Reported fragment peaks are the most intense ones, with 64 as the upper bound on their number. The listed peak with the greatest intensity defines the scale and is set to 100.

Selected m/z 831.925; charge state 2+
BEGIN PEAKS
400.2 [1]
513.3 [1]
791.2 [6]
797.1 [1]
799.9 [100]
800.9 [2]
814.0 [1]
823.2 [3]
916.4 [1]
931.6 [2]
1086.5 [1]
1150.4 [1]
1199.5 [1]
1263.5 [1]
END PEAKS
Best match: [TMT6plex]-GILSM[Oxidation]ANSGPNSNR 0.60
Neutral mass: 1661.835 Da
Peak identities:
400.2: b2
513.3: b3

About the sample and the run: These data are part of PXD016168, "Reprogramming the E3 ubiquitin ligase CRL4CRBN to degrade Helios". Source species: Homo sapiens. The study develops small-molecule molecular glues that reprogram the CRL4-CRBN E3 ligase to degrade the Treg transcription factor Helios. Global proteomics in Jurkat cells treated with DMSO (triplicate) or 1 µM of compound ALV1 or ALV2 for 4 hours assesses degradation selectivity, with all conditions multiplexed in one TMT 11-plex pool analysed as 24 fractions. Sample conditions: run type: fraction series; strain: Jurkat; material: cells; health: T-cell acute lymphoblastic leukemia cell line; time: 4 hours; tmt channels: vehicle (DMSO) x3, ALV1 1 µM, ALV2 1 µM; fraction: 5. Digestion of the proteins employed trypsin. Instrument and fragmentation method: Orbitrap Fusion Lumos, CID. Fragment tolerance: 0.5 m/z.